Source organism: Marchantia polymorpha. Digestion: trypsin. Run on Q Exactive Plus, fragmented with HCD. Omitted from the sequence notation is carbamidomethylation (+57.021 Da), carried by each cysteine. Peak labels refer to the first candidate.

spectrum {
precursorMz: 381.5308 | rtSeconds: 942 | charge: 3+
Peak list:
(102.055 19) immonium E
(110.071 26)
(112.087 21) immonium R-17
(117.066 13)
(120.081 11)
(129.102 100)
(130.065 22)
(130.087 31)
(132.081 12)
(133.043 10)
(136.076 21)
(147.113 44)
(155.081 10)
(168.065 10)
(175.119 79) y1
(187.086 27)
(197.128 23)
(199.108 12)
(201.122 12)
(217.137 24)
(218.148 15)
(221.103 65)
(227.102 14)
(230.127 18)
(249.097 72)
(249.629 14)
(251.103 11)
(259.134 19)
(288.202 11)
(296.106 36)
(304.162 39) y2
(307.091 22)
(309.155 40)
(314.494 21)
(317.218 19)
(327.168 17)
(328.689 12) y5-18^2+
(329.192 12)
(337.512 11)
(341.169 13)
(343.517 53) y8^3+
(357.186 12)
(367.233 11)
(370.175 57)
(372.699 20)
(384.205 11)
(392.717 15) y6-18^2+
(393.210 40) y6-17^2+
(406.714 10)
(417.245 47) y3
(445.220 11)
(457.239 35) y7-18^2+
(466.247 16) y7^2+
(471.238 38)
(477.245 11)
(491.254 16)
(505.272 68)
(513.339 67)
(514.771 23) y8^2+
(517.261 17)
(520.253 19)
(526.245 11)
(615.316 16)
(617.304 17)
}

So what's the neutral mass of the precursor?
The value is 1141.571 Da, the product of (m/z − 1.00728) and 3.

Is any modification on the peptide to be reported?
No modification to report.

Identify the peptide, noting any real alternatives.
NPEQEKLER, almost certain